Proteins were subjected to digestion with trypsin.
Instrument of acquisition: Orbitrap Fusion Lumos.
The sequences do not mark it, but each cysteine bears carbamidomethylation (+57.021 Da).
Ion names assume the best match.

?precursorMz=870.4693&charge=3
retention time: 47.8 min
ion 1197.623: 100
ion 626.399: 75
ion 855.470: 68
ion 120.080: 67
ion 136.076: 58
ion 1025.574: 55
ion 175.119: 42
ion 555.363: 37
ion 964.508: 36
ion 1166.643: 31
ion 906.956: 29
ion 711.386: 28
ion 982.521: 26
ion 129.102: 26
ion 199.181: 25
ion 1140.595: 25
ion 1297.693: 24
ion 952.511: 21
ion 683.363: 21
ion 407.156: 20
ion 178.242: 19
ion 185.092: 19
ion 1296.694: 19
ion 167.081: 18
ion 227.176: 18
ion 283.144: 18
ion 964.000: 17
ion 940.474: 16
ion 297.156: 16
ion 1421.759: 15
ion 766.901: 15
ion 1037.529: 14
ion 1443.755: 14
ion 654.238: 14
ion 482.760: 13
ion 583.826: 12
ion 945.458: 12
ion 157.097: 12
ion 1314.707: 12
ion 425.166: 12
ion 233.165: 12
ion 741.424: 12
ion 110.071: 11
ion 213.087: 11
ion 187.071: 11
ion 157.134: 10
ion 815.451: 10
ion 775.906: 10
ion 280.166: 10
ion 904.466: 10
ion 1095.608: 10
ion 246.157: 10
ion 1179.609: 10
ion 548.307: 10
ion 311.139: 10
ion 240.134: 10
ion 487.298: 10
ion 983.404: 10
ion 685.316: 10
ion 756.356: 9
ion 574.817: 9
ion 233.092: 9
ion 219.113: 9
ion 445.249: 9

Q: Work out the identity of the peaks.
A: [(120.080, "Imm-F"), (129.102, "internal VG-CO"), (157.097, "internal VG"), (175.119, "y(1)"), (187.071, "internal GE"), (199.181, "a(2)"), (219.113, "internal AF"), (227.176, "b(2)"), (246.157, "y(2)"), (482.760, "b(10)-H2O 2+"), (548.307, "b(11) 2+"), (555.363, "y(5)"), (574.817, "b(12)-H2O 2+"), (583.826, "b(12) 2+"), (626.399, "y(6)"), (741.424, "y(7)"), (855.470, "y(8)"), (964.508, "b(10)-H2O"), (982.521, "b(10)"), (1025.574, "y(10)"), (1095.608, "b(11)"), (1140.595, "y(11)"), (1166.643, "b(12)"), (1179.609, "y(12)-H2O"), (1197.623, "y(12)"), (1296.694, "y(13)"), (1297.693, "y(13) isotope"), (1443.755, "y(14)")]

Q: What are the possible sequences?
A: LLGEKPADGTLAFVGDGINDAPVLAR
Chance of being right: 99%

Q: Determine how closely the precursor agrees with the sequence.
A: m/z (calc) = 870.4693; error = 0.0 ppm.

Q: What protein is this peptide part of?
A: P-type Zn(2+) transporter (cadA, A0A2M8TVV3), residues 508 to 533; number of other genes with the same peptide: 3.

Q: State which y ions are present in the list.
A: y1, y2, y5, y6, y7, y8, y10, y11, y12, y13 and y14.